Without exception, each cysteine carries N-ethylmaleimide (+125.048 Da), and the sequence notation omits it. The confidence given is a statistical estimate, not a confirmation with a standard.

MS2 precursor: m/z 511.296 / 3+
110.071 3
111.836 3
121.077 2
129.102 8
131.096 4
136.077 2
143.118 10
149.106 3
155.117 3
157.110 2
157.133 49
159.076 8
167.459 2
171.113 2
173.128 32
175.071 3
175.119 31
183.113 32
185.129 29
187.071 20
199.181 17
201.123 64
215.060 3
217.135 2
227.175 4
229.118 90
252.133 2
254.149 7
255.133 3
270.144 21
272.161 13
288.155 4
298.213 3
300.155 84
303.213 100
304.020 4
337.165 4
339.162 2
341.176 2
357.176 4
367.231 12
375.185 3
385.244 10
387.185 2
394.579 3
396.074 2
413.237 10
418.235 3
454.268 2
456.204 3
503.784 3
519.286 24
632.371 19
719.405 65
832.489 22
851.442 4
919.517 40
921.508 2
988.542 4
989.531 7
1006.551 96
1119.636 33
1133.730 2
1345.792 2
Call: IDAIISSLSITDKR
P(correct): 99%
Chemical formula: C66H118N18O23; Theoretical neutral mass: 1530.8617 Da; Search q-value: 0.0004; Organism: Escherichia coli; Neutral mass: 1530.866 Da; Order not fixed by the main ion series: I1-D2, T11-D12
Interpreted peaks: 157.13 int AI-CO, 159.08 int DA-CO, 175.07 int SS, 175.12 y1, 185.13 int AI, 187.07 int DA, 199.18 int II-CO, 201.12 a2, 227.18 int II, 229.12 b2, 270.14 int ISS-H2O, 272.16 a3, 288.16 int ISS, 298.21 int AII, 300.16 b3, 303.21 y2, 375.19 int SSLS, 385.24 a4, 413.24 b4, 503.78 y9 2+, 519.29 y4, 632.37 y5, 719.41 y6, 832.49 y7, 919.52 y8, 988.54 y9-H2O, 989.53 y9-NH3, 1006.55 y9, 1119.64 y10

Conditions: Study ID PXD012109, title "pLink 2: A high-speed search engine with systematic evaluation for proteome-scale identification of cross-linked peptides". Sample: Escherichia coli. Sample details: material: periplasmic proteins; medium: M9 medium; mixed: unlabeled and 15N-labeled cells; fraction: 7. The sample was digested using trypsin. Fragment spectra were generated by HCD and measured on Q Exactive.